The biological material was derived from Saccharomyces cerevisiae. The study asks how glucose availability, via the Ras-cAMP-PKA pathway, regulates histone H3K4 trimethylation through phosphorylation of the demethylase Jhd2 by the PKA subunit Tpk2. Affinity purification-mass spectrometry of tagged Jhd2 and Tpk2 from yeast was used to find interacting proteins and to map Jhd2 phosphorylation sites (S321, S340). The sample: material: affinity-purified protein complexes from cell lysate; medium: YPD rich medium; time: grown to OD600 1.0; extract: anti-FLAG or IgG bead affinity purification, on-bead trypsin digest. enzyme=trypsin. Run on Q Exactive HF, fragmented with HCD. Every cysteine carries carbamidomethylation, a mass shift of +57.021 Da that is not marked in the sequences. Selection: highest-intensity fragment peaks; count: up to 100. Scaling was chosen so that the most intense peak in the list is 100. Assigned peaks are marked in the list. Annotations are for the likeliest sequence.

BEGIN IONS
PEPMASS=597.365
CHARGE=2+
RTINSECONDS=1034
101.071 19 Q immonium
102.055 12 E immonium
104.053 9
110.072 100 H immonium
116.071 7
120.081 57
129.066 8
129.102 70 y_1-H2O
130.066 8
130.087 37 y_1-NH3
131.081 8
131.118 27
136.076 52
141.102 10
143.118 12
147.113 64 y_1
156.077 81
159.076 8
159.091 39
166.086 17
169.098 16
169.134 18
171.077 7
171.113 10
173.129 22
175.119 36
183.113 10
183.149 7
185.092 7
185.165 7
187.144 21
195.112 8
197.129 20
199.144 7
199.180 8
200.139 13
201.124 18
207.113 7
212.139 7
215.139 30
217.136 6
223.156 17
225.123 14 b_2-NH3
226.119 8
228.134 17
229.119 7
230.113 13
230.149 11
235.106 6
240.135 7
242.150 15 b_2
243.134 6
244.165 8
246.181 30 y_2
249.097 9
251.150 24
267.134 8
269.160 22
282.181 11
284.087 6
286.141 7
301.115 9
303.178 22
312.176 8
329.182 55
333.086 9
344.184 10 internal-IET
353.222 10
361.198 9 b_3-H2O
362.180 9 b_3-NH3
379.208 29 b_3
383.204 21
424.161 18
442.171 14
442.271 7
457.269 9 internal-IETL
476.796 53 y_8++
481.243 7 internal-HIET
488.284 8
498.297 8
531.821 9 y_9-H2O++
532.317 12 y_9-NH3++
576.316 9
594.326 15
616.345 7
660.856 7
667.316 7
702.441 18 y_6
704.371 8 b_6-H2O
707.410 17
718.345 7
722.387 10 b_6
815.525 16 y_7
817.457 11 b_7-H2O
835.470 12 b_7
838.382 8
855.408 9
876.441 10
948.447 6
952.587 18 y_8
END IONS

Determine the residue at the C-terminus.
That is lysine (K).

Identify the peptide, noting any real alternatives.
1) LQHIETLIVK, 99%

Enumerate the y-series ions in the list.
y1, y2, y6, y7 and y8.